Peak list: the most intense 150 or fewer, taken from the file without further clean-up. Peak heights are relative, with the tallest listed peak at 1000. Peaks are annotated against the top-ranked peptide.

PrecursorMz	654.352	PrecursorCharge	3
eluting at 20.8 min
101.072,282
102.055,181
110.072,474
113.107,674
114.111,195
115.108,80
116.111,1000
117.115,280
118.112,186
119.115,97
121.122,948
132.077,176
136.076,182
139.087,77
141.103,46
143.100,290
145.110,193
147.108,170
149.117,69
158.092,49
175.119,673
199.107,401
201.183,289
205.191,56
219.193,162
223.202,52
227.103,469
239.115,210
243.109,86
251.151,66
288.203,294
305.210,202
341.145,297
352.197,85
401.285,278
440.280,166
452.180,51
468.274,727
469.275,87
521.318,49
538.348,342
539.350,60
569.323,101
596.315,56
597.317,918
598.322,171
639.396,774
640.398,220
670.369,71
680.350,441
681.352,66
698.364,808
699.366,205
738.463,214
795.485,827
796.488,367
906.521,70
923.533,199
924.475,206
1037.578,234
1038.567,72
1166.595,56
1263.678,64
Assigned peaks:
y1 +R: 175.12
y2 +L: 288.20
y3 +L: 401.29
y4 +H: 538.35
y5 +T: 639.40
y6 +V: 738.46
y7 +G: 795.49
y8 +Q: 923.53
y9 +N: 1037.58
y11 +PE: 1263.68
b1 +[iTRAQ8plex]-Y: 468.27
b2 +E: 597.32
b3 +T: 698.36
b5 +PE: 924.48
y1-NH3: 158.09
y4-NH3: 521.32
y8-NH3: 906.52
b3-H2O: 680.35
a1: 440.28
a2: 569.32
a3: 670.37
TP internal: 199.11
PE internal: 227.10
TH internal: 239.12
NQ internal: 243.11
HL internal: 251.15
PEN internal: 341.15
THL internal: 352.20
imm(Q): 101.07
imm(E): 102.06
imm(H): 110.07
imm(Y): 136.08
tag ion: 305.21
reporter ion: 113.11
reporter ion: 114.11
reporter ion: 115.11
reporter ion: 116.11
reporter ion: 117.12
reporter ion: 118.11
reporter ion: 119.12
reporter ion: 121.12
b1 isotope: 469.28
y4 isotope: 539.35
b2 isotope: 598.32
y5 isotope: 640.40
b3-H2O isotope: 681.35
b3 isotope: 699.37
y7 isotope: 796.49
Peptide: [iTRAQ8plex]-YETPENQGVTHLLR
Assignment confidence: very high, 99%
Could also be: none close
Modified residues: an iTRAQ 8-plex tag on the N-terminus | Monoisotopic mass: 1960.0321 Da | Matched intensity: 89% | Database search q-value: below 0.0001 | Source protein: Ubiquinol-cytochrome c reductase core protein 2b (A0A3Q1GZ43) | Organism: Acanthochromis polyacanthus | Neutral mass: 1960.034 Da | Stretches of unproven order: P4-E5

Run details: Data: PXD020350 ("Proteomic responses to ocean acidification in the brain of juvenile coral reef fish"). Organism of origin: Acanthochromis polyacanthus. Recorded for this sample: material: whole brain; time: juvenile, 5 weeks old; extract: protein, tryptic peptides, SCX fractionated; mixed channels: control and elevated CO2 (short-term, long-term, inter-generational) for sensitive and tolerant parental phenotypes. For digestion, trypsin was used. These spectra were measured on Q Exactive HF.